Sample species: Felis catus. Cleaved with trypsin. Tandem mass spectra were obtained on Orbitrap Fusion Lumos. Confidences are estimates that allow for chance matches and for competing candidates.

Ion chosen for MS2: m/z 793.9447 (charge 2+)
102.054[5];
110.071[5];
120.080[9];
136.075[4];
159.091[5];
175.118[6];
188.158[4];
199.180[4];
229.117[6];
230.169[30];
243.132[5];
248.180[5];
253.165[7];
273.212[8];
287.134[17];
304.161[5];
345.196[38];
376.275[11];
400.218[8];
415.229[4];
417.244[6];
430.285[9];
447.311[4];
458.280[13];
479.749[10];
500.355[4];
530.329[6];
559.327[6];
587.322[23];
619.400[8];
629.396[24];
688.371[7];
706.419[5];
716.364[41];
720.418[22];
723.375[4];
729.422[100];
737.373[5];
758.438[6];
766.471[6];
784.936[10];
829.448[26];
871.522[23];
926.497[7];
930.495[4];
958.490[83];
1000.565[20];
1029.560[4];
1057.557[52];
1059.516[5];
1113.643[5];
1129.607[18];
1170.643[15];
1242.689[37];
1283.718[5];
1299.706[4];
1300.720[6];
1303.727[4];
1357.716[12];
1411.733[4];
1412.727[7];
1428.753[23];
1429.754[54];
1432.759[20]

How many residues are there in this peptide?
It contains 11 residues.

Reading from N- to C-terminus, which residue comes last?
Glutamate, symbol E.

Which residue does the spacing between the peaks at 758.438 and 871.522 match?
Between the peaks lies a gap of 113.084, matching leucine or isoleucine (L/I), for which the residue mass is 113.084.

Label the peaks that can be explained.
m/z 102.05: E immonium
m/z 229.12: EV internal
m/z 230.17: intact tag
m/z 243.13: LE internal
m/z 287.13: y2-NH3
m/z 304.16: y2
m/z 345.20: b1
m/z 400.22: y3-NH3
m/z 417.24: y3
m/z 430.29: a2
m/z 458.28: b2
m/z 530.33: y4
m/z 559.33: a3
m/z 587.32: b3
m/z 629.40: y5
m/z 688.37: a4
m/z 716.36: b4
m/z 720.42: b10++
m/z 758.44: y6
m/z 784.94: precursor-H2O++
m/z 829.45: b5
m/z 871.52: y7
m/z 930.50: a6
m/z 958.49: b6
m/z 1000.57: y8
m/z 1029.56: a7
m/z 1057.56: b7
m/z 1129.61: y9
m/z 1170.64: b8
m/z 1242.69: y10
m/z 1283.72: b9

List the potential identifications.
#1 (tmt)-DLEELEVILRE (confidence 0.99)

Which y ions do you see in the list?
y2, y3, y4, y5, y6, y7, y8, y9 and y10.